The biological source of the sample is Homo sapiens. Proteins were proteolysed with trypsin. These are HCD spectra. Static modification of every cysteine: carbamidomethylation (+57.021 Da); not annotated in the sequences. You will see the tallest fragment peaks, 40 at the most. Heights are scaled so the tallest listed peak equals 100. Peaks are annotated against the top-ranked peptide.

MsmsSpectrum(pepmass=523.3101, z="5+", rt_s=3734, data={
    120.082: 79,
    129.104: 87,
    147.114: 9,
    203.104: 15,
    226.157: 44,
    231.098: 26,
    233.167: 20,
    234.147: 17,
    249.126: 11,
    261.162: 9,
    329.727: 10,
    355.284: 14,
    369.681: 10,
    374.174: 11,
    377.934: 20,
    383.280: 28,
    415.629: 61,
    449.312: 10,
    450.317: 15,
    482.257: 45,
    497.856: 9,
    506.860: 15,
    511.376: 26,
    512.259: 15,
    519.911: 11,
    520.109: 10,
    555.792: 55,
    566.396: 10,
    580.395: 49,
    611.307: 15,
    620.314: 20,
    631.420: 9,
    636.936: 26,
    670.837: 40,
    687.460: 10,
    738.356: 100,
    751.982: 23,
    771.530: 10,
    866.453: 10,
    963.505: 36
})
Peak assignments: 120.082 = immonium F, 129.104 = y1-H2O, 147.114 = y1, 203.104 = internal TE-CO, 226.157 = internal PK, 231.098 = internal TE, 233.167 = internal FL-CO, 234.147 = y2, 261.162 = internal FL, 329.727 = b5++, 355.284 = a3, 369.681 = y6++, 374.174 = internal EFP, 383.280 = b3, 450.317 = b7++, 482.257 = y8++, 497.856 = b8-H2O++, 506.860 = b8++, 511.376 = b4, 512.259 = y4, 519.911 = p-NH3^5, 520.109 = p-NH3^5 M+1, 555.792 = y9++, 580.395 = b9++, 611.307 = y10-H2O++, 620.314 = y10++, 636.936 = b10++, 670.837 = y11++, 687.460 = b11++, 738.356 = y6, 751.982 = b12++, 771.530 = b6, 866.453 = y7, 963.505 = y8
Possible sequences:
#1 RILKFLKLFITEFPKPEFMSK (prob. 0.99)
Formula: C128H202N28O28S | Calculated mass: 2611.4964 Da | Precursor mass error: +6.8 ppm | Intensity explained: 88% | Protein match: 5'-AMP-activated protein kinase subunit gamma-1 (PRKAG1, P54619) | Taxon: Homo sapiens | Neutral mass: 2611.514 Da | Stretches of unproven order: R1-L3, P16-E17, F18-M19